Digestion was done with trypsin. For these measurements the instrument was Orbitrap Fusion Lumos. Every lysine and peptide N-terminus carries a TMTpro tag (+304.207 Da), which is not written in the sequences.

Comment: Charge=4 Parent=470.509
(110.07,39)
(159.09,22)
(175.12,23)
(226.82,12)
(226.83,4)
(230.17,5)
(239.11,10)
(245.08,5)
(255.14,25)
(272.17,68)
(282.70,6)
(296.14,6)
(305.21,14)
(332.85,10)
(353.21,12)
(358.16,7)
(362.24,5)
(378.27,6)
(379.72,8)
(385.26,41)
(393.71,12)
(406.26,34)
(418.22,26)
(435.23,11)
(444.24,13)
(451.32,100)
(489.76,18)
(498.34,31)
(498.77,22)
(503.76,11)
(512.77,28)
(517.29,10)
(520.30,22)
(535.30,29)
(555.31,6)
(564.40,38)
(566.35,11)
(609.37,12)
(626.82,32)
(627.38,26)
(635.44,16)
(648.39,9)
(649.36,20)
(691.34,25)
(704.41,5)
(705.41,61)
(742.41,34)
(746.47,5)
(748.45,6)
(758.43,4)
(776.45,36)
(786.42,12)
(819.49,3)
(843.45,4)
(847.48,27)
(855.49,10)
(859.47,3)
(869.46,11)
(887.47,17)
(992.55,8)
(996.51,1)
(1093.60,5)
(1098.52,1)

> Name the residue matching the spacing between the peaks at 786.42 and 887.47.
The spacing of 101.05 matches threonine (T), whose residue mass is 101.05.

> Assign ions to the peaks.
imm. H at 110.07; imm. W at 159.09; y1+ at 175.12; internal HT at 239.11; internal DE at 245.08; y2-NH3+ at 255.14; y2+ at 272.17; internal GHT at 296.14; cleaved tag at 305.21; internal IDE at 358.16; a1+ at 378.27; y3+ at 385.26; b4++ at 393.71; b1+ at 406.26; b8+++ at 418.22; b5-H2O++ at 435.23; b5++ at 444.24; y4+ at 498.34; b6-H2O++ at 503.76; b6++ at 512.77; y5-H2O+ at 609.37; b8++ at 626.82; y5+ at 627.38; b3+ at 649.36; b9++ at 691.34; y6+ at 742.41; a4+ at 758.43; b4+ at 786.42; y7+ at 855.49; a5+ at 859.47; b5-H2O+ at 869.46; b5+ at 887.47; y8+ at 992.55; y9+ at 1093.60

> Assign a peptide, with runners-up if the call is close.
TWGHTHIDEIIPR
Posterior probability: 99%
Competing matches: none
Likely interfering peptide: ETLGAALK, charge 3, m/z 470.97; its peaks: y1+ at 451.32; b2+ at 535.30; y2+ at 564.40; y3+ at 635.44; b3+ at 648.39; b4+ at 705.41; b5+ at 776.45; b6+ at 847.48